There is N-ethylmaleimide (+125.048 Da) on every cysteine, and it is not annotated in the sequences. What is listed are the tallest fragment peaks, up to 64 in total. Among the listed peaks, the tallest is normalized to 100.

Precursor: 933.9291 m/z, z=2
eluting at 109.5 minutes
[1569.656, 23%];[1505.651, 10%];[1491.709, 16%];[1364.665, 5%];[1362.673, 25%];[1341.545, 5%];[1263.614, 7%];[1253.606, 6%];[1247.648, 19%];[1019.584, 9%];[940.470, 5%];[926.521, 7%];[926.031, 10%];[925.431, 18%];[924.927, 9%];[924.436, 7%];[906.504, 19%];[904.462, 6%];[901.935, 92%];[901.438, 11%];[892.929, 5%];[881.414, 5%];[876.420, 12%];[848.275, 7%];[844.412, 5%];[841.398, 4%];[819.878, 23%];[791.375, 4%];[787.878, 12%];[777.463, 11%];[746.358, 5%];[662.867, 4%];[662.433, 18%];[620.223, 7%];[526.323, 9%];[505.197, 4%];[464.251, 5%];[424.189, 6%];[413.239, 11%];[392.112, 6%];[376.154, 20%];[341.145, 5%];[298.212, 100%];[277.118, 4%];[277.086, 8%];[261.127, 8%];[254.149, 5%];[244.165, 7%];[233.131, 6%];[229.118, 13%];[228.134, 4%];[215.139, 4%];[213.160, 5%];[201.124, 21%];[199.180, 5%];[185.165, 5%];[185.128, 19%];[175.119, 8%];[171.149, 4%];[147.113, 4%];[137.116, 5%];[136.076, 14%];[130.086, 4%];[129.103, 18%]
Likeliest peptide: DIM[+15.9949]EDCIEDK[+8.0142]LDLR[+10.0083]
Conf.: fairly confident, 90%
Next best: none
Modified residues: oxidation on M3, a heavy SILAC label on K10 and a heavy SILAC label on R14; Formula: C64[13C]12H125N13[15N]6O30S2; Calculated mass: 1865.8506 Da; Precursor error: -3.7 ppm; Matched intensity: 73%; Backbone bonds with an ion: 13 of 13; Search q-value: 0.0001; Protein match: Protein ROP (Rop, Q07327); Observed mass: 1865.844 Da; Order not shown by the fragments: none
Explained peaks:
* 185.128 = y1
* 298.212 = y2
* 413.239 = y3
* 526.323 = y4
* 662.433 = y5
* 777.463 = y6
* 906.504 = y7
* 1019.584 = y8
* 1247.648 = y9
* 1362.673 = y10
* 1491.709 = y11
* 746.358 = y11^2+
* 819.878 = y12^2+
* 876.420 = y13^2+
* 229.118 = b2
* 376.154 = b3
* 505.197 = b4
* 620.223 = b5
* 848.275 = b6
* 1341.545 = b10
* 1569.656 = b12
* 787.878 = y12-CH4SO^2+
* 1505.651 = b12-CH4SO
* 201.124 = a2
* 901.935 = precursor-CH4SO^2+
* 924.927 = precursor-H2O^2+
* 233.131 = int. IM[+15.9949]-CO
* 261.127 = int. IM[+15.9949]
* 277.086 = int. M[+15.9949]E
* 392.112 = int. M[+15.9949]ED
* 925.431 = precursor-H2O^2+ isotope

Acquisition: The sample analysed here came from Drosophila melanogaster. Conditions of this sample: strain: S2R+; material: cells; silac mix: Hakai knockdown (heavy) vs lacZ control knockdown (light), forward. Peptides were produced with trypsin as the protease. Data were collected with HCD fragmentation on Q Exactive Plus.